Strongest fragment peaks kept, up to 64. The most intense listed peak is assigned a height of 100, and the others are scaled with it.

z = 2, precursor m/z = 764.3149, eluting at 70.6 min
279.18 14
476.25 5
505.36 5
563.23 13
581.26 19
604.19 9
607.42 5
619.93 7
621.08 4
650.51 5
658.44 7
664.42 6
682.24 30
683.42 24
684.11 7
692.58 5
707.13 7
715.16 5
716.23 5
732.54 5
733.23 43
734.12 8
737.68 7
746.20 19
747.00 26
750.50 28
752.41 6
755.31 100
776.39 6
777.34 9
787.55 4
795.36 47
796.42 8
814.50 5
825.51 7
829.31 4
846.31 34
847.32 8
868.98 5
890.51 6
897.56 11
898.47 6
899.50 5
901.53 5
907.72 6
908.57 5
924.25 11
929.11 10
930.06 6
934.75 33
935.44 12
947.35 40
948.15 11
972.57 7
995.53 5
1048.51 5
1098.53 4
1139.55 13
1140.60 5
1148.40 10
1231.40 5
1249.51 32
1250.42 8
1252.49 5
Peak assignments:
m/z 279.18: y(2)
m/z 476.25: y(4)-H2O
m/z 563.23: y(5)-H2O
m/z 581.26: y(5)
m/z 604.19: b(5)
m/z 682.24: y(6)
m/z 715.16: b(6)-H2O
m/z 716.23: b(6)-NH3
m/z 733.23: b(6)
m/z 734.12: b(6) isotope
m/z 755.31: precursor-H2O++
m/z 777.34: y(7)-H2O
m/z 795.36: y(7)
m/z 796.42: y(7) isotope
m/z 829.31: b(7)-NH3
m/z 846.31: b(7)
m/z 847.32: b(7) isotope
m/z 947.35: b(8)
m/z 995.53: y(9)
m/z 1148.40: b(10)
m/z 1231.40: b(11)-H2O
m/z 1249.51: b(11)
m/z 1250.42: b(11) isotope
Proposed peptide: C[Carbamidomethyl]EDQAELTSNTPY [firm]
Precursor error: -2.8 ppm; Bonds covered: 7 of 12; Peptide ends: one end was not made by the enzyme

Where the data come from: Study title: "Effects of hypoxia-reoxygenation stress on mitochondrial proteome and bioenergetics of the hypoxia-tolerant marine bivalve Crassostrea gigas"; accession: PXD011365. This sample is of Magallana gigas origin. The digesting enzyme was trypsin. The fragments were produced by CID. Fragments were measured at unit resolution, so match them within 0.5 m/z.